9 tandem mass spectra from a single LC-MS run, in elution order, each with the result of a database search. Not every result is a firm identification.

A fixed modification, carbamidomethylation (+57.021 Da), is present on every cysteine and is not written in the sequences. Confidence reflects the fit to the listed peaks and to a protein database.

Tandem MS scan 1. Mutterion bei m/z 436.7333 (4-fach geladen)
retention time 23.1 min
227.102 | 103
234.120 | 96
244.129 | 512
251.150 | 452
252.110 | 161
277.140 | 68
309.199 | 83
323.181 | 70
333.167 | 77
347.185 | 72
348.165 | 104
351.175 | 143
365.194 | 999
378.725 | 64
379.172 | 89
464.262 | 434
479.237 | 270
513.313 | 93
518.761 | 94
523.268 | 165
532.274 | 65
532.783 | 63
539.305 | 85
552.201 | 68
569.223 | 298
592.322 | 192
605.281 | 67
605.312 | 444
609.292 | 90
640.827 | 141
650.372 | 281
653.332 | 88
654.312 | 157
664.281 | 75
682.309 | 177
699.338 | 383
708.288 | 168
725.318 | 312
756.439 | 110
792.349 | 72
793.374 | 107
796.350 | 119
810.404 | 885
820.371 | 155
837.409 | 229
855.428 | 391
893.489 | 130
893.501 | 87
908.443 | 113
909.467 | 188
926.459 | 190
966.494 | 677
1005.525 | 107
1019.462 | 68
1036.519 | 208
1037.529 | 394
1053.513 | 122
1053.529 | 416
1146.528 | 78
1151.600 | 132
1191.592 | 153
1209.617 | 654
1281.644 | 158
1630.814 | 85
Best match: IHNVAGVCHRDLKPQ 99%
Neutral mass: 1742.904 Da
Cleavage: one end was not made by the enzyme
Order not fixed by the main ion series: R10-K13, P14-Q15
Identified fragments:
- b3, 365.19
- y10, 1209.62
- y2, 244.13
- b2, 251.15
- y10^2, 605.31
- b4, 464.26
- y8, 1053.53
- internal CHRD, 569.22
- b6, 592.32
- y10-18, 1191.59
- internal HNV, 351.18
- y11^2, 640.83
- y6, 756.44
- b3-17, 348.17
- y2-17, 227.10
- y8-17^2, 518.76
- internal RDLK, 513.31
- y7, 893.50
- y14, 1630.81
- b3-18, 347.19
- y6^2, 378.73

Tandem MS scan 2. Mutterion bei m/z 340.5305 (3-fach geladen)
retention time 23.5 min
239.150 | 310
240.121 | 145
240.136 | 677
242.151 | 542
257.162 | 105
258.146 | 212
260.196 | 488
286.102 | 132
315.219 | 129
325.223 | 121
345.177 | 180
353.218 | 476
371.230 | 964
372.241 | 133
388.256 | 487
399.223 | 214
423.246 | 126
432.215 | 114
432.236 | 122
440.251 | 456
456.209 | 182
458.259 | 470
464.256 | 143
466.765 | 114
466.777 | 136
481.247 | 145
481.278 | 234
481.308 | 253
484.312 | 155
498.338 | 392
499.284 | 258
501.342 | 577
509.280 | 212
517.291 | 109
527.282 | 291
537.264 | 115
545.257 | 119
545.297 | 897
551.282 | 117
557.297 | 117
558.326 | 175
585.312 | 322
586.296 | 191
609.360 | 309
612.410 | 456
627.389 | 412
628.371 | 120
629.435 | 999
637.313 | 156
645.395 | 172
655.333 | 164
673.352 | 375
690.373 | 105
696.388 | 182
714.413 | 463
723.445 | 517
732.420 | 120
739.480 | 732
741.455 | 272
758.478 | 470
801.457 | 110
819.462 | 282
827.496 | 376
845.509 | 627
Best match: SSSEKIQKL 99%
Protein match: Chymotrypsinogen A (P00766)
Protein's organism: Bos taurus
Neutral mass: 1018.570 Da
Cleavage: one end was not made by the enzyme
Order not fixed by the main ion series: K8-L9
Identified fragments:
- y5, 629.44
- y3-17, 371.23
- y7, 845.51
- y4, 501.34
- y2, 260.20
- y3, 388.26
- y8-17^2, 458.26
- y6, 758.48
- y5-17, 612.41
- internal KIQK, 498.34
- y7-18, 827.50
- y6-17, 741.46
- internal SEK, 345.18
- y4-17, 484.31
- y8^2, 466.78
- y5^2, 315.22

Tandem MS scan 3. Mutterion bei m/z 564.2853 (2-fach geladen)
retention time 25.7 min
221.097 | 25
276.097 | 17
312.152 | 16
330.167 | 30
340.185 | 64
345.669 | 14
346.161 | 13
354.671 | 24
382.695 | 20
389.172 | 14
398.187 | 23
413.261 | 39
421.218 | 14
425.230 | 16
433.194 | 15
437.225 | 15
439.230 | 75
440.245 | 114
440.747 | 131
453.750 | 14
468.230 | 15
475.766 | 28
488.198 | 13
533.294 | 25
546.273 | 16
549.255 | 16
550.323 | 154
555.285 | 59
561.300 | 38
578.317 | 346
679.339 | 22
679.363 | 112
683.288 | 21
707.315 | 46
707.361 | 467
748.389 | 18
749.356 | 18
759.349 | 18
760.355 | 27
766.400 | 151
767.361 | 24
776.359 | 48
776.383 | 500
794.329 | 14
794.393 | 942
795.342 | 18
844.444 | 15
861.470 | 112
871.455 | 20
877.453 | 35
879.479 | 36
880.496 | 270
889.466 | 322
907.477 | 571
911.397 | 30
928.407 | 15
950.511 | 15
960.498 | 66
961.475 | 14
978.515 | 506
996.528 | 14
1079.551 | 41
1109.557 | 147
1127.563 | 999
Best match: IRGNHESLAM 99%
Neutral mass: 1126.556 Da
Cleavage: one end was not made by the enzyme
Order not fixed by the main ion series: I1-H5
Identified fragments:
- p, 1127.56
- b7, 794.39
- b8, 907.48
- b9, 978.52
- b7-18, 776.38
- b6, 707.36
- b5, 578.32
- b8-18, 889.47
- a5, 550.32
- a7, 766.40
- a6, 679.36
- b9-18, 960.50
- p-18^2, 555.29
- a8, 879.48
- internal ESL, 330.17
- y2, 221.10
- b6-17^2, 345.67

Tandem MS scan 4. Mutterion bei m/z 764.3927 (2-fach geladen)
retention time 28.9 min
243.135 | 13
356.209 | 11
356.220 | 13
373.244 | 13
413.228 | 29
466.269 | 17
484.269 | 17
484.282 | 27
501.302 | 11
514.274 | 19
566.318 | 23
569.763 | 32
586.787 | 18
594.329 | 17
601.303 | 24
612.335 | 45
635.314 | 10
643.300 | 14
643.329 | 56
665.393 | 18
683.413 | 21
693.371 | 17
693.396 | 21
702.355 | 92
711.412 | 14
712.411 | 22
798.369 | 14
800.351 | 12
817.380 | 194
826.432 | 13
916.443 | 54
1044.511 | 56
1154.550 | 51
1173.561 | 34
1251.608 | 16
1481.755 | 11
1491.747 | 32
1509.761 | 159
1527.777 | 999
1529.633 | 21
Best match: ELLQQVDTSTRTH 99%
Protein match: Keratin, type II cytoskeletal 1 (KRT1, P04264)
Protein's organism: Homo sapiens
Neutral mass: 1526.771 Da
Cleavage: one end was not made by the enzyme
Order not fixed by the main ion series: E1-L2, R11-H13
Identified fragments:
- p, 1527.78
- y7, 817.38
- y6, 702.36
- y9, 1044.51
- y11^2, 643.33
- y8, 916.44
- y10-18, 1154.55
- b5, 612.34
- y3, 413.23
- b4, 484.28
- y5, 601.30
- b6-18, 693.40
- a6, 683.41
- y4, 514.27
- y10^2, 586.79
- b4-18, 466.27
- b5-18, 594.33
- b6, 711.41
- b7, 826.43
- b2, 243.14
- b3, 356.22
- y7-17, 800.35

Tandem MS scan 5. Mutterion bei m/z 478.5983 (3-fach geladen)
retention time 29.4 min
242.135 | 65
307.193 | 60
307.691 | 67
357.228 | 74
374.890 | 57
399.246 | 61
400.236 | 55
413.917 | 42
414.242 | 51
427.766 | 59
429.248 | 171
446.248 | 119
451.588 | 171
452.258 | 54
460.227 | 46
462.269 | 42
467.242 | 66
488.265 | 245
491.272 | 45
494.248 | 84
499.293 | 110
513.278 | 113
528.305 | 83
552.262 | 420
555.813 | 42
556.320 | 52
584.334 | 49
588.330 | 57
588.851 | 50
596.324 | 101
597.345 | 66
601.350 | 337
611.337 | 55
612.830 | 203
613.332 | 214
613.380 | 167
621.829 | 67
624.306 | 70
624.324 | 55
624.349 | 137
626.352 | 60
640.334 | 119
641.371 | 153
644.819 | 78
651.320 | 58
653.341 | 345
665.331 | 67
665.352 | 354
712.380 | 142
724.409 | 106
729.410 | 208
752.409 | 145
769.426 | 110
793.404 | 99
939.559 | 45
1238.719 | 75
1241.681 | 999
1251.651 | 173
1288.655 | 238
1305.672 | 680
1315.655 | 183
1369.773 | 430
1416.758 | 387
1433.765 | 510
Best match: KNRELQLM[+15.9949]RVM 55%; or KNRELQLMRVM[+15.9949] 45%
The fragments leave the site open.
Neutral mass: 1432.773 Da
Identified fragments for the first candidate:
- y10-64, 1241.68
- y10, 1305.67
- p, 1433.77
- y4, 552.26
- y5, 665.35
- y10^2, 653.34
- y5-64, 601.35
- y4-64, 488.27
- y10-17, 1288.66
- y6-64, 729.41
- a5, 613.38
- b5, 641.37
- b6-17, 752.41
- b5-17, 624.35
- internal NREL, 513.28
- b6, 769.43
- y9^2, 596.32
- y6, 793.40
- b3, 399.25

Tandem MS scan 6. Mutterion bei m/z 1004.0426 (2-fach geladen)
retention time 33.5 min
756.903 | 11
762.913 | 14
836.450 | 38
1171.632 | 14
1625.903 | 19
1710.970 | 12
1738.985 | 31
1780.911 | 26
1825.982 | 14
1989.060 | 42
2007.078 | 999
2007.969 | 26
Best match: IISTTIGGKNGEPKQTISY 90%
Neutral mass: 2006.071 Da
Cleavage: one end was not made by the enzyme
Order not fixed by the main ion series: S3-E12, P13-Q15
Identified fragments:
- p, 2007.08
- y7, 836.45
- b17, 1738.99
- y17, 1780.91
- b16, 1625.90
- b18, 1825.98
- b12, 1171.63
- b15^2, 762.91
- a17, 1710.97

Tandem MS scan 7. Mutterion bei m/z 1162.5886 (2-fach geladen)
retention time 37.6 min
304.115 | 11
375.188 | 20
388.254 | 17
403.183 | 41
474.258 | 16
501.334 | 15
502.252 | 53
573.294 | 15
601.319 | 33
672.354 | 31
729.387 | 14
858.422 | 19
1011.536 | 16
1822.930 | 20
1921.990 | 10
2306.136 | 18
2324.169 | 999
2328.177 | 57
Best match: TSDVVVAGEFDQGSSSEKIQKL 90%
Protein match: Chymotrypsinogen A (P00766)
Protein's organism: Bos taurus
Neutral mass: 2323.163 Da
Cleavage: one end was not made by the enzyme
Order not fixed by the main ion series: T1-D3, F10-K18, Q20-L22
Identified fragments:
- p, 2324.17
- b5, 502.25
- b4, 403.18
- b6, 601.32
- b7, 672.35
- y17, 1822.93
- a4, 375.19
- b9, 858.42
- y3, 388.25
- a5, 474.26
- y4, 501.33
- b8, 729.39
- b3, 304.12
- y18, 1921.99

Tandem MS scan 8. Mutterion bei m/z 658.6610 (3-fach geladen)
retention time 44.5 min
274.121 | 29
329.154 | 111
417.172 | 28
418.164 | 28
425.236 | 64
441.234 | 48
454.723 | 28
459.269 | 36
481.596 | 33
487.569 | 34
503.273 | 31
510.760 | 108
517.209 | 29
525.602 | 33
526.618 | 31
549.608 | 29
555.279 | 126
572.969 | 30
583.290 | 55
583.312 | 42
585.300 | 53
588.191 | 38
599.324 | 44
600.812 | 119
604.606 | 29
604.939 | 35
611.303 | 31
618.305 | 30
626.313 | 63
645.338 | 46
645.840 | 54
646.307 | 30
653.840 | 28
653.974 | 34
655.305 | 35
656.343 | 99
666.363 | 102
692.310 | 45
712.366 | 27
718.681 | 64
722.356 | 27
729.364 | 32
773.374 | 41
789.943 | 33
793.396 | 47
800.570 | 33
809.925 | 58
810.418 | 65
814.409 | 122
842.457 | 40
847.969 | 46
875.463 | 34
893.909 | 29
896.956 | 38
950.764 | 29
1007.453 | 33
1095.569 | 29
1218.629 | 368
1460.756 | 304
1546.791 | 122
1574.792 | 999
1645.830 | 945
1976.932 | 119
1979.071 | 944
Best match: DRLAEAHNLPTIENAFY 99%
Neutral mass: 1972.961 Da
Cleavage: one end was not made by the enzyme
Order not fixed by the main ion series: D1-E5, N8-L9, P10-T11
Identified fragments:
- b14, 1574.79
- b15, 1645.83
- b11, 1218.63
- b13, 1460.76
- internal PTIEN, 555.28
- b15-18^2, 814.41
- b11-18^2, 600.81
- y2, 329.15
- b9^2, 510.76
- b12^2, 666.36
- b6, 656.34
- internal PTIENA, 626.31
- b5, 585.30
- internal PTIE, 441.23
- b7, 793.40
- b16^2, 896.96
- b13-17^2, 722.36

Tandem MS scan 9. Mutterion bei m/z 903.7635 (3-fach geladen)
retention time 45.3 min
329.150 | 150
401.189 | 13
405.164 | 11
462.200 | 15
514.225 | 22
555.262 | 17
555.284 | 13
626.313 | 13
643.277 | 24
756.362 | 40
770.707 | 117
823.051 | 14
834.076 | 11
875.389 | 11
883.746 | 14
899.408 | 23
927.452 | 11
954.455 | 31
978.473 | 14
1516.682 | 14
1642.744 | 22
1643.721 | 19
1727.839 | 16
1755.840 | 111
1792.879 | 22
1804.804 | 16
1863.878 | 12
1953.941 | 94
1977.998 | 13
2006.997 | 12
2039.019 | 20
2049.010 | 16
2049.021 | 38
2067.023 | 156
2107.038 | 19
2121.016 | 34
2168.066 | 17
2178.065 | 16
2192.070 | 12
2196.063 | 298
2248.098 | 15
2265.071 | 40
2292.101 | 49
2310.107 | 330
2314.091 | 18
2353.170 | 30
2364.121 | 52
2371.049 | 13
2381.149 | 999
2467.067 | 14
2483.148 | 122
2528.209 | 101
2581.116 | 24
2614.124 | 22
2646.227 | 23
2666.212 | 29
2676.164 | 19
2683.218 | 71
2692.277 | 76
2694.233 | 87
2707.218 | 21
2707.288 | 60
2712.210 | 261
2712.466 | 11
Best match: STSEIAM[+15.9949]DRLAEAHNLPTIENAFY 90%
Neutral mass: 2708.269 Da
Cleavage: one end was not made by the enzyme
Order not fixed by the main ion series: S1-E4, M7-N15, P17-T18
Identified fragments:
- b22, 2381.15
- b21, 2310.11
- b20, 2196.06
- b19, 2067.02
- y2, 329.15
- b16, 1755.84
- b23, 2528.21
- b18, 1953.94
- b22-17, 2364.12
- b21-18, 2292.10
- y6, 756.36
- y18, 2121.02
- y8, 954.46
- y5, 643.28
- b15, 1642.74
- y4, 514.23
- a19, 2039.02
- a20, 2168.07
- a16, 1727.84
- b20-18, 2178.07
- b19-18, 2049.01
- internal ENAF, 462.20
- y17-18^2, 978.47
- internal PTIENA, 626.31
- y19, 2192.07
- b4, 405.16

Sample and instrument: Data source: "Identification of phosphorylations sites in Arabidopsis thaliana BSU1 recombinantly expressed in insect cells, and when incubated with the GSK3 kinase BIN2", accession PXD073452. This one is from Arabidopsis thaliana. The study maps in vitro phosphorylation sites of the Arabidopsis phosphatase BSU1 (Kelch domain, phosphatase domain and full-length protein) expressed in baculovirus-infected insect cells. The proteins were analysed alone (control) or after incubation with the GSK3 kinase BIN2 expressed in E. coli, with ATP and MgCl2. Protein cleavage by chymotrypsin.